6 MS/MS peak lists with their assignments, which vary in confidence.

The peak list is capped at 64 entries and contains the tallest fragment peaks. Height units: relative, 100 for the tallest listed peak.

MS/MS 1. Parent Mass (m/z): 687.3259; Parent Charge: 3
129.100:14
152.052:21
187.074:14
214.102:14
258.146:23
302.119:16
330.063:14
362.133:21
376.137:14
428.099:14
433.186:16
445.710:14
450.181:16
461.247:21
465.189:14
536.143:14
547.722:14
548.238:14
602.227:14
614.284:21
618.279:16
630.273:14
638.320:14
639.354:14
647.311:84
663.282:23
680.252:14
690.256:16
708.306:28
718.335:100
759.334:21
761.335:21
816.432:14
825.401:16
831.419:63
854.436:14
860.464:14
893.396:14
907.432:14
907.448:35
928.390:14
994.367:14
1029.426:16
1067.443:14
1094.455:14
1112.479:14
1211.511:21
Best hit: YTEADQYGTTVIAGEDAQK (90%)
What each peak is: 718.335 -> y7+, 647.311 -> y6+, 831.419 -> y8+, 258.146 -> y2-NH3+, 1211.511 -> b11-H2O+, 825.401 -> y16-NH3++, 1029.426 -> b9+, 465.189 -> b4+, 630.273 -> y6-NH3+

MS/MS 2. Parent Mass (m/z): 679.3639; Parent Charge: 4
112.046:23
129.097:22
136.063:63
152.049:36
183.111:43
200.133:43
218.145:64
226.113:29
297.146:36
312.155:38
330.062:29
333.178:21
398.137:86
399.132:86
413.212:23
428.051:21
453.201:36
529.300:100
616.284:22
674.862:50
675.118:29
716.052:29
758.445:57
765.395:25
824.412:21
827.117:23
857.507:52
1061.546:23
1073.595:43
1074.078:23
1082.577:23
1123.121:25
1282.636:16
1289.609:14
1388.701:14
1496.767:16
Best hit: QVANGVVDAFVHTVEQYVTKPVDAK (90%)
What each peak is: 529.300 -> y5+, 758.445 -> y7+, 857.507 -> y8+, 674.862 -> parent-H2O++++, 312.155 -> internal-PVD, 453.201 -> b5-NH3+, 675.118 -> parent-H2O++++ isotope, 716.052 -> y19+++, 765.395 -> b8-H2O+, 413.212 -> b4+, 1082.577 -> b11-H2O+, 333.178 -> y3+

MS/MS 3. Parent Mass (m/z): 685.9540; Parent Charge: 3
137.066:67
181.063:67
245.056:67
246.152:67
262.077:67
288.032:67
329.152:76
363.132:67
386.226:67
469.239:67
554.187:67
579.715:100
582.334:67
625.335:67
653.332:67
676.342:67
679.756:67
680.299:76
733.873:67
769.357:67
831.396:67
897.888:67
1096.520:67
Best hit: M[Oxidation]NTEATHDQNEALT[Phospho]TGAR (50%); or M[Oxidation]NTEATHDQNEALTT[Phospho]GAR (35%)
What each peak is for the first candidate: 246.152 -> y2+, 245.056 -> b2-NH3+, 363.132 -> b3+, 679.756 -> b12++, 769.357 -> y7+, 897.888 -> y16++

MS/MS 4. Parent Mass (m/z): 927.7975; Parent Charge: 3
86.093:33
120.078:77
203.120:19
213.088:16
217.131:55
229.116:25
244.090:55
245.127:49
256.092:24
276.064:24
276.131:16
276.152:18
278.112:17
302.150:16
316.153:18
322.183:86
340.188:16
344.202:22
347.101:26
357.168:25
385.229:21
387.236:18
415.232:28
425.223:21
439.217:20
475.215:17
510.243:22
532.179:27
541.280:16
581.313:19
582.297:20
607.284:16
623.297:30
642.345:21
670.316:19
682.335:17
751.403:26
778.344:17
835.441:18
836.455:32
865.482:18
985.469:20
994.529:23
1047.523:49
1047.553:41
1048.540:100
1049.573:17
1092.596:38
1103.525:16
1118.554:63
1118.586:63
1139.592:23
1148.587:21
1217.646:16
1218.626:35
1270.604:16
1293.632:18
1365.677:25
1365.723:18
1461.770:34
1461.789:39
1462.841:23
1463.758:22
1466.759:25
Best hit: DC[Carbamidomethyl]AGQPELIFIATGSEVELAVAAYEK (90%)
What each peak is: 1092.596 -> y10+, 532.179 -> b5+, 751.403 -> y7+, 347.101 -> b3+, 1466.759 -> y14+, 1365.677 -> y13+, 276.064 -> b2+, 439.217 -> y3+, 276.152 -> y2+

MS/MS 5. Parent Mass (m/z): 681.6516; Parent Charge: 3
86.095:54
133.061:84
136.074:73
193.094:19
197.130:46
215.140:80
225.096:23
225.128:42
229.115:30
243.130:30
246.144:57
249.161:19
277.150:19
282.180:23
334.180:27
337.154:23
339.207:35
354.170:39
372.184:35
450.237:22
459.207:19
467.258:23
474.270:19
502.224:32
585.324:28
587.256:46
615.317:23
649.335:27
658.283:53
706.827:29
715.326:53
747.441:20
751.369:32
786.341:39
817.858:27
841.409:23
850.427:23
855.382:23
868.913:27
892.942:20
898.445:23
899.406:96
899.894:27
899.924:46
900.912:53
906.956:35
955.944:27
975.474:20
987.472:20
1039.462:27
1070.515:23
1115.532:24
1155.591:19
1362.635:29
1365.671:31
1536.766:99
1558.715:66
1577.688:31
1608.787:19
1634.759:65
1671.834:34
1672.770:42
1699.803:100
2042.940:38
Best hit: SFSHQAGASS[Phospho]KQPALGYLN (60%); or SFSHQAGAS[Phospho]SKQPALGYLN (40%)
What each peak is for the first candidate: 1699.803 -> b17-H3PO4+, 1536.766 -> b16-H3PO4+, 899.406 -> b17++, 133.061 -> y1+, 136.074 -> imm(Y), 1634.759 -> b16+, 246.144 -> y2+, 86.095 -> imm(L/I), 658.283 -> b6+, 715.326 -> b7+, 587.256 -> b5+, 786.341 -> b8+, 2042.940 -> parent+, 906.956 -> b18-H3PO4++, 1577.688 -> b15+, 229.115 -> y2-NH3+, 817.858 -> b16++, 955.944 -> b18++, 1070.515 -> b11-H3PO4+, 225.096 -> internal-SH, 282.180 -> internal-PAL, 850.427 -> b17-H3PO4++, 855.382 -> b9-H2O+, 459.207 -> b4+

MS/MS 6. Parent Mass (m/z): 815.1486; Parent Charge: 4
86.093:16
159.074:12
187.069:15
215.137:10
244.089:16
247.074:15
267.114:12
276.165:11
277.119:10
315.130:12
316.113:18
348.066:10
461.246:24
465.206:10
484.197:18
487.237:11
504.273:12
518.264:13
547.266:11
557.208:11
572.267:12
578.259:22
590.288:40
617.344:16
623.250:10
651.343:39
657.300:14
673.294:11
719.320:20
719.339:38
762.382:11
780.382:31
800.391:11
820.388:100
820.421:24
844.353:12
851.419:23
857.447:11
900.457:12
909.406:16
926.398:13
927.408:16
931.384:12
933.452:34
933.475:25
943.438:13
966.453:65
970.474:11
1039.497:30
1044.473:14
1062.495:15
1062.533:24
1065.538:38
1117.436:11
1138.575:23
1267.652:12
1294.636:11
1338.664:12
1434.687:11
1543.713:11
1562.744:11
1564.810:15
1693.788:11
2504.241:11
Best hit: MDAFIQYGIVAGVQAMQDSGLEITEENATR (99%)
What each peak is: 820.388 -> y7+, 590.288 -> y5+, 719.339 -> y6+, 933.452 -> y8+, 1039.497 -> b9+, 461.246 -> y4+, 1138.575 -> b10+, 578.259 -> b5+, 247.074 -> b2+, 1062.495 -> y9+, 1564.810 -> b15+, 926.398 -> b8+, 315.130 -> internal-ENA, 276.165 -> y2+, 1434.687 -> y13+, 1562.744 -> y14+, 1693.788 -> y15+

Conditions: The sample analysed here came from Escherichia coli. Proteolysis was carried out with trypsin. Instrument of acquisition: TripleTOF 5600.